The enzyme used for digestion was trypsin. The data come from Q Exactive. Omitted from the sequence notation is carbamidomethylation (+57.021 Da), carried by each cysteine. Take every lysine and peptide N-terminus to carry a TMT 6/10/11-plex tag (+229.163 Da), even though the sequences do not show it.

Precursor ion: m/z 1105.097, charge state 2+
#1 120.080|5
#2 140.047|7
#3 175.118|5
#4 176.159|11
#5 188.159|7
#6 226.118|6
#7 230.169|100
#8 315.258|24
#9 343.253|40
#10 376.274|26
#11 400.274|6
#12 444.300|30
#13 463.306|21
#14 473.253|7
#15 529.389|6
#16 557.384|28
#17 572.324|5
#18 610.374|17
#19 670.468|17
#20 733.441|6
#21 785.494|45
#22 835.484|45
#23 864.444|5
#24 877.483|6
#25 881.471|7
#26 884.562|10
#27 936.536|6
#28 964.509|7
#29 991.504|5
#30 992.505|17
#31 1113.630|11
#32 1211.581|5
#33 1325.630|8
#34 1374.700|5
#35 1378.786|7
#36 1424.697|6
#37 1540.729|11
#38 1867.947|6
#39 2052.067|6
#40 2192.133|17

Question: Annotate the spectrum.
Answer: 376.274 = y1 +K, 463.306 = y2 +S, 610.374 = y3 +F, 835.484 = y5 +PQ, 936.536 = y6 +T, 1211.581 = y8 +DC, 1325.630 = y9 +N, 1424.697 = y10 +V, 343.253 = b1 +I, 444.300 = b2 +T, 557.384 = b3 +L, 670.468 = b4 +L, 785.494 = b5 +D, 884.562 = b6 +V, 1113.630 = b8 +ND, 1374.700 = b10 +CT, 315.258 = a1, 529.389 = a3, 226.118 = int(PQ), 120.080 = immonium F, 230.169 = intact tag

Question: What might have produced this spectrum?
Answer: ITLLDVNDCTPQFSK
Confidence: 0.99

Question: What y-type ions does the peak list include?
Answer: y1, y2, y3, y5, y6, y8, y9 and y10.

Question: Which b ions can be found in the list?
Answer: b1, b2, b3, b4, b5, b6, b8 and b10.

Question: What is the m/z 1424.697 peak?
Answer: m/z 1424.697 is y10: the last 10 residues (VNDCTPQFSK), charge 1+.